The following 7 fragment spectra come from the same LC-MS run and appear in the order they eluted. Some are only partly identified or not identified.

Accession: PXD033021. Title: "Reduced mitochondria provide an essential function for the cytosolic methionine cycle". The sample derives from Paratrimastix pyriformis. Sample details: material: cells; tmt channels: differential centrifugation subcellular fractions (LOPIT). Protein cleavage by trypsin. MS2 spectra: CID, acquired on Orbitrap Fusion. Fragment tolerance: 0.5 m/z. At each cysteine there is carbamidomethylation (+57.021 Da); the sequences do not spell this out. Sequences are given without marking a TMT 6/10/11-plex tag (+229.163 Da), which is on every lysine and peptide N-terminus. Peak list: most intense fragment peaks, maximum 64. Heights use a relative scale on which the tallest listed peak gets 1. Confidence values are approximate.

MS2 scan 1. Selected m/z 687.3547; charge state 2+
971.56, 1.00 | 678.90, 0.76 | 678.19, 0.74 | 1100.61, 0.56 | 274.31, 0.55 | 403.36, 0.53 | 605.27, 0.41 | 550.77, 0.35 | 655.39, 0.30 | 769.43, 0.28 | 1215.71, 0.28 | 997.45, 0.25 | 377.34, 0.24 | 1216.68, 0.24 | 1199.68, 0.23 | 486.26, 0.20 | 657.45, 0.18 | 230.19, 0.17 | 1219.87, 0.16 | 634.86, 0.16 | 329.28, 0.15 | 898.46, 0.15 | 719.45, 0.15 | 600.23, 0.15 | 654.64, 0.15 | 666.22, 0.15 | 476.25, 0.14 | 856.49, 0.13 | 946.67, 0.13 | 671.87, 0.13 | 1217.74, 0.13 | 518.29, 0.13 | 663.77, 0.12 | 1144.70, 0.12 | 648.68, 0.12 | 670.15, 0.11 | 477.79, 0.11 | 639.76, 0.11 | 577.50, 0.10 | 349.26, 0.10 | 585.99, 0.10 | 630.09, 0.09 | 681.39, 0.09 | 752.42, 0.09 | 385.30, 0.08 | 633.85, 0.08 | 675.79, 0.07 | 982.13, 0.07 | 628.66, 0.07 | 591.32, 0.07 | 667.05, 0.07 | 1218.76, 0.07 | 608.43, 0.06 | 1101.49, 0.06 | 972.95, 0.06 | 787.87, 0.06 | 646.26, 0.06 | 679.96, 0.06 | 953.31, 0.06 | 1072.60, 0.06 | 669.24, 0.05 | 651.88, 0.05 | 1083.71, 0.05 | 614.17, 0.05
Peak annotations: 274.31 y2 +VR, 403.36 y3 +E, 518.29 y4 +D, 655.39 y5 +H, 769.43 y6 +N, 898.46 y7 +E, 997.45 y8 +V, 377.34 b1 +F, 476.25 b2 +V, 605.27 b3 +E, 719.45 b4 +N, 856.49 b5 +H, 971.56 b6 +D, 1100.61 b7 +E, 550.77 b7²⁺, 1199.68 b8 +V, 752.42 y6-NH3, 1083.71 b7-NH3, 349.26 a1, 577.50 a3, 1072.60 a7, 385.30 y3-H2O or y6²⁺, 678.19 precursor-H2O²⁺, 1101.49 b7 isotope
Proposed sequence: FVENHDEVR
Conf.: 99%
Elemental formula: C57[13C]4H93N16[15N]O19; Precursor error: +0.7 ppm; Matched intensity: 57%; Protein match: Alpha amylase (PAPYR_4149, A0ABQ8UMR9); Precursor neutral mass: 1372.695 Da; Order not fixed by the main ion series: none

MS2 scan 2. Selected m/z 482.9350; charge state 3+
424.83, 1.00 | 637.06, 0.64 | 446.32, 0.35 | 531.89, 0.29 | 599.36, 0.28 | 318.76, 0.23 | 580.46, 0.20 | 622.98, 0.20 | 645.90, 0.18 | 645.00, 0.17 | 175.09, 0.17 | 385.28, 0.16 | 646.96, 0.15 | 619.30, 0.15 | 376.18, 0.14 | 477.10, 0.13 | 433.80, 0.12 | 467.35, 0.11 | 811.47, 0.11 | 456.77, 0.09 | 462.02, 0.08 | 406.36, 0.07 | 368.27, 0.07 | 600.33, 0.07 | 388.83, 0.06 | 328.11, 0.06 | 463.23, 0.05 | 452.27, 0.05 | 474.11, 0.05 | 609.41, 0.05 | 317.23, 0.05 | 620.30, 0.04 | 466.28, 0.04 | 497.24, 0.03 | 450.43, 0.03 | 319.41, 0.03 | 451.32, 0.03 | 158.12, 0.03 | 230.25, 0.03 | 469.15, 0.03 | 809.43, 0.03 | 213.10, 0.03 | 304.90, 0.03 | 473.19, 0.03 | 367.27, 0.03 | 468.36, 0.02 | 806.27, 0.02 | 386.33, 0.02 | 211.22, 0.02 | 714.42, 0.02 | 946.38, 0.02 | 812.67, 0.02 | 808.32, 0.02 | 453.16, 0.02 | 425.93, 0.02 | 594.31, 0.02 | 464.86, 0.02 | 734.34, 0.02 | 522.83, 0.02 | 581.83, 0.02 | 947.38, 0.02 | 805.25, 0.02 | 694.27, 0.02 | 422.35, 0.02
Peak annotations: 175.09 y1 +R, 385.28 y3 +PL, 599.36 y5 +DV, 714.42 y6 +D, 811.47 y7 +P, 406.36 y7²⁺, 317.23 b1 +S, 318.76 b3²⁺ +YR, 424.83 b5²⁺ +PD, 531.89 b7²⁺ +DV, 580.46 b8²⁺ +P, 637.06 b9²⁺ +L, 158.12 y1-NH3, 368.27 y3-NH3, 466.28 y4-H2O, 467.35 y4-NH3, 619.30 b3-NH3, 452.27 a2, 477.10 precursor-H2O³⁺, 386.33 y3 isotope, 468.36 y4-NH3 isotope, 600.33 y5 isotope, 620.30 b3-NH3 isotope, 812.67 y7 isotope
Proposed sequence: SYRPDDVPLR
Conf.: 99%
Elemental formula: C61[13C]4H104N17[15N]O19; Precursor error: +0.1 ppm; Matched intensity: 63%; Protein match: CRE-TAG-53 protein (PAPYR_2922, A0ABQ8UND7); Precursor neutral mass: 1445.783 Da; Order not fixed by the main ion series: Y2-R3, D6-V7

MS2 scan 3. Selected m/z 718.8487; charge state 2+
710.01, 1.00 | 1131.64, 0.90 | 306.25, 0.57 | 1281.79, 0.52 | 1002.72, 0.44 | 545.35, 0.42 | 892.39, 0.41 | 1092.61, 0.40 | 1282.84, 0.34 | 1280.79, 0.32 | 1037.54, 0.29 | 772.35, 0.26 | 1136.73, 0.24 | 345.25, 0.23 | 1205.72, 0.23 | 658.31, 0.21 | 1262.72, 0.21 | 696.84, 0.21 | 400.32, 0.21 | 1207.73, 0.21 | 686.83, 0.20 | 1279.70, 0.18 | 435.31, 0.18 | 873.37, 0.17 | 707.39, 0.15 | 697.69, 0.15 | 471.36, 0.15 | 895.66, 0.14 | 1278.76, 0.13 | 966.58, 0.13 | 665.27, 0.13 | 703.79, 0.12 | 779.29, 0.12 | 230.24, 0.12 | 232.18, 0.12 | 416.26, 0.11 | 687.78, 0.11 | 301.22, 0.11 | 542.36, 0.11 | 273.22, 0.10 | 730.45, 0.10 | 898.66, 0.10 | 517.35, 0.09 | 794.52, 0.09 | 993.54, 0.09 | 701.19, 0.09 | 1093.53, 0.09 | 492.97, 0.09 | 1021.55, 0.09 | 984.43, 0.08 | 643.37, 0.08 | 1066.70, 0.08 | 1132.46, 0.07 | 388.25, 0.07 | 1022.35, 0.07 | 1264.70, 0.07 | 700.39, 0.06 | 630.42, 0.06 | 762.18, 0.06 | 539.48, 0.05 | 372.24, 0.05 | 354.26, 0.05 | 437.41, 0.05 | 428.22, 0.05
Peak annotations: 306.25 y2 +MR, 435.31 y3 +Q[Deamidated], 665.27 y5 +TE, 779.29 y6 +N, 892.39 y7 +L, 1021.55 y8 +E, 1092.61 y9 +A, 345.25 b1 +D, 416.26 b2 +A, 545.35 b3 +E, 658.31 b4 +L, 772.35 b5 +N, 873.37 b6 +T, 1002.72 b7 +E, 1131.64 b8 +Q[Deamidated], 1262.72 b9 +M, 762.18 y6-NH3, 984.43 b7-H2O, 388.25 a2, 517.35 a3, 630.42 a4, 710.01 precursor-H2O²⁺, 1022.35 y8 isotope, 1093.53 y9 isotope, 1132.46 b8 isotope
Proposed sequence: DAELNTEQ[Deamidated]MR
Conf.: 99%
Elemental formula: C55[13C]4H98N15[15N]O23S; Precursor error: +0.9 ppm; Matched intensity: 53%; Protein match: phosphoenolpyruvate carboxykinase (GTP) (PAPYR_1883, A0ABQ8UUK3); Precursor neutral mass: 1435.683 Da; Order not fixed by the main ion series: none

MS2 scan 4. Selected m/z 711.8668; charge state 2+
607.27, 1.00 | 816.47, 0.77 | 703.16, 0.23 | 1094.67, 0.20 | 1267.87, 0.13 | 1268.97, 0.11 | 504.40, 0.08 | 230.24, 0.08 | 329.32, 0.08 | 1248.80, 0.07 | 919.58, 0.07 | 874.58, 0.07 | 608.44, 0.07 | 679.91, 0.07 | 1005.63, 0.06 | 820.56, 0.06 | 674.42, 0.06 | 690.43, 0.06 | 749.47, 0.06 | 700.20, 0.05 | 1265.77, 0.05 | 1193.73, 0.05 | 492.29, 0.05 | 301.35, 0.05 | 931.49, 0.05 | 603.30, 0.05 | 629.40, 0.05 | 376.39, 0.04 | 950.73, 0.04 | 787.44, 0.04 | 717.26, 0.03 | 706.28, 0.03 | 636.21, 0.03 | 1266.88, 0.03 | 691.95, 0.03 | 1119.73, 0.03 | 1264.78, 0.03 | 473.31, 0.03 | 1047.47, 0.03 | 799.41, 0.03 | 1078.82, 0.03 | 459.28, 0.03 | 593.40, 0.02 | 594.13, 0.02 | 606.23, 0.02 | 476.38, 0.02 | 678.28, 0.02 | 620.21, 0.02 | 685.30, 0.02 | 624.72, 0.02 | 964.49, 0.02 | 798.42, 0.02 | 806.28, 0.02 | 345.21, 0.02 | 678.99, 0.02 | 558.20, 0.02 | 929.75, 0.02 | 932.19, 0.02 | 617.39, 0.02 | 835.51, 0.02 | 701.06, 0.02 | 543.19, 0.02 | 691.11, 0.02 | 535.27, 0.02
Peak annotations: 816.47 y7, 931.49 y8 +D, 1094.67 y9 +Y, 329.32 b1 +V, 492.29 b2 +Y, 607.27 b3 +D, 874.58 b6 +VPA, 1005.63 b7 +M, 1119.73 b8 +N, 1248.80 b9 +E, 603.30 y5-NH3, 798.42 y7-H2O, 799.41 y7-NH3, 301.35 a1, 703.16 precursor-H2O²⁺, 608.44 b3 isotope
Proposed sequence: VYDVPAMNER
Conf.: 99%
Elemental formula: C59[13C]4H100N15[15N]O19S; Precursor error: +1.0 ppm; Matched intensity: 61%; Protein match: Eukaryotic translation initiation factor 3 subunit B (PAPYR_5684, A0ABQ8UJ95); Precursor neutral mass: 1421.719 Da; Order not fixed by the main ion series: V4-A6

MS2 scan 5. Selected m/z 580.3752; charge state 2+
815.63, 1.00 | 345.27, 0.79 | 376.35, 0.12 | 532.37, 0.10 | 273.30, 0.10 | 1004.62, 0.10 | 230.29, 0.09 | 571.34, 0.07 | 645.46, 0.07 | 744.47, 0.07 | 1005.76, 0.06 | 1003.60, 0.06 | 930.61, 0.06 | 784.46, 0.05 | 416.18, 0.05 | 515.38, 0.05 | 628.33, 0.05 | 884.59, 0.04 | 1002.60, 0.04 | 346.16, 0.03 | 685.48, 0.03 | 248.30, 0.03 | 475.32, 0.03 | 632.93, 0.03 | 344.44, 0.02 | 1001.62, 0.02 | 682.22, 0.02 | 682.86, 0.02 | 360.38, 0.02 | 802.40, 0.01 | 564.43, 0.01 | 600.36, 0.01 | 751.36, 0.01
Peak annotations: 376.35 y1 +K, 475.32 y2 +V, 532.37 y3 +G, 645.46 y4 +L, 744.47 y5 +V, 815.63 y6 +A, 345.27 b1 +N[Deamidated], 416.18 b2 +A, 685.48 b5 +VLG, 784.46 b6 +V, 571.34 precursor-H2O²⁺
Proposed sequence: N[Deamidated]AVLGVK
Conf.: 99%
Elemental formula: C47[13C]8H96N10[15N]2O14; Precursor error: -1.7 ppm; Matched intensity: 74%; Protein match: Acetyl-CoA synthetase (PAPYR_1269, A0ABQ8UX06); Precursor neutral mass: 1158.736 Da; Order not fixed by the main ion series: none

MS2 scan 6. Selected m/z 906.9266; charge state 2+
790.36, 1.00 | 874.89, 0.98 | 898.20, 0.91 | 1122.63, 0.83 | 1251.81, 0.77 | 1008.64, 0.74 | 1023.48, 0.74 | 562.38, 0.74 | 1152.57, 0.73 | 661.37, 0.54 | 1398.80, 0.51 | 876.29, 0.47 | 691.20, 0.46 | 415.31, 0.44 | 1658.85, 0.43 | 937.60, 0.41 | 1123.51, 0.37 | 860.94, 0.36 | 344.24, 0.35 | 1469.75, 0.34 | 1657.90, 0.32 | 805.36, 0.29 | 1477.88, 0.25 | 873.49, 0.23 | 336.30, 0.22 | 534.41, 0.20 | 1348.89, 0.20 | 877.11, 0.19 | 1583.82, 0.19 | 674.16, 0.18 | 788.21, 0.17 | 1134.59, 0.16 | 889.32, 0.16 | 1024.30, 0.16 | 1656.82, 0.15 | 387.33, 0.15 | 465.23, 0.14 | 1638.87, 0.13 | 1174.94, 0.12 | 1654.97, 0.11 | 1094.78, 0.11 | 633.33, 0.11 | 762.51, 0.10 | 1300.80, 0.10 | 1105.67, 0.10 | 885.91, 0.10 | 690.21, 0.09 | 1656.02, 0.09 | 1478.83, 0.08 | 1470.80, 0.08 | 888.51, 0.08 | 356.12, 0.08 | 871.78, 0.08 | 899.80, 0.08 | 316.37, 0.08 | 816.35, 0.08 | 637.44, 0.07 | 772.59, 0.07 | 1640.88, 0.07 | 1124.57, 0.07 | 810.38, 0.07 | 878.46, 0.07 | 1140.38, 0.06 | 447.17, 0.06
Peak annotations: 690.21 y5, 805.36 y6 +N[Deamidated], 876.29 y7 +A, 1023.48 y8 +F, 1152.57 y9 +E, 1398.80 y11 +FV, 1469.75 y12 +A, 344.24 b1 +N, 415.31 b2 +A, 562.38 b3 +F, 661.37 b4 +V, 790.36 b5 +E, 937.60 b6 +F, 1008.64 b7 +A, 1638.87 b12, 447.17 y3-NH3, 1134.59 y9-H2O, 772.59 b5-H2O, 1105.67 b8-H2O, 316.37 a1, 387.33 a2, 534.41 a3, 762.51 a5, 898.20 precursor-H2O²⁺, 877.11 y7 isotope, 1024.30 y8 isotope, 1470.80 y12 isotope
Proposed sequence: NAFVEFAN[Deamidated]PEECR
Conf.: 55%
Other contenders: NAFVEFANPEECR[Deamidated], probability 15%
Precursor neutral mass: 1811.839 Da

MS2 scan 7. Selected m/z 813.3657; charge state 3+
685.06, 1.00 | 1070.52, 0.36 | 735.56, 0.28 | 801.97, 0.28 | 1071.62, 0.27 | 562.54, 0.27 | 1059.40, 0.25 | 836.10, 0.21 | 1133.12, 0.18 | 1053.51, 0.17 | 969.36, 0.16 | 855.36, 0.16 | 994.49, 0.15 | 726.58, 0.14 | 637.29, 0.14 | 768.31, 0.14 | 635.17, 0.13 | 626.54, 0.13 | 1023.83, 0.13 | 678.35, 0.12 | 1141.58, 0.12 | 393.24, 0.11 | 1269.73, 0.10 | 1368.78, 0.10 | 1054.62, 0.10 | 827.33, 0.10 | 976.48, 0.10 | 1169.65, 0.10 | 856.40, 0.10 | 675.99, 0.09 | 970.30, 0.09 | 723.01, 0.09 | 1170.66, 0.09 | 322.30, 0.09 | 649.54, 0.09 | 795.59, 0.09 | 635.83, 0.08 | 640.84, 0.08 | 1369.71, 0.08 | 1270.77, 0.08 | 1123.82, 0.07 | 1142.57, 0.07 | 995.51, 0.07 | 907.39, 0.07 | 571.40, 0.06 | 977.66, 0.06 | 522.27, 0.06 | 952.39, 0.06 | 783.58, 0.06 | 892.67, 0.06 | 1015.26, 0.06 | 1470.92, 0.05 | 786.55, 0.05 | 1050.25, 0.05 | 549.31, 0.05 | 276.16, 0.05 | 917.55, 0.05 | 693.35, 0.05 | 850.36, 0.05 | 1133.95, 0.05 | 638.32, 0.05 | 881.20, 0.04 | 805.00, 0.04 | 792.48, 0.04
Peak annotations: 322.30 y2 +FR, 393.24 y3 +A, 522.27 y4 +E, 637.29 y5 +D, 768.31 y6 +M, 855.36 y7 +S, 969.36 y8 +N, 1070.52 y9 +T, 1169.65 y10 +V, 649.54 y11²⁺ +Q, 723.01 y12²⁺ +F, 549.31 b3 +M[Oxidation]AT, 678.35 b4 +E, 850.36 b6 +N[Deamidated]G, 907.39 b7 +G, 994.49 b8 +S, 1141.58 b9 +F, 635.17 b10²⁺ +Q, 1368.78 b11 +V, 685.06 b11²⁺, 735.56 b12²⁺ +T, 792.48 b13²⁺ +N, 836.10 b14²⁺ +S, 1023.83 b17²⁺ +MDE, 1059.40 b18²⁺ +A, 952.39 y8-NH3, 1053.51 y9-NH3, 976.48 b8-H2O, 626.54 b10-H2O²⁺, 675.99 b11-H2O²⁺, 726.58 b12-H2O²⁺, 783.58 b13-H2O²⁺, 638.32 y5 isotope, 856.40 y7 isotope, 970.30 y8 isotope, 977.66 b8-H2O isotope, 995.51 b8 isotope, 1054.62 y9-NH3 isotope, 1071.62 y9 isotope, 1142.57 b9 isotope, 1369.71 b11 isotope
Proposed sequence: M[Oxidation]ATEN[Deamidated]GGSFQVTNSMDEAFR
Conf.: 95%
Elemental formula: C98[13C]4H157N26[15N]O38S2; Precursor error: +1.0 ppm; Matched intensity: 74%; Protein match: ornithine carbamoyltransferase (PAPYR_676, M4QW99); Precursor neutral mass: 2437.075 Da; Order not fixed by the main ion series: M1-T3, N5-G6, F19-R20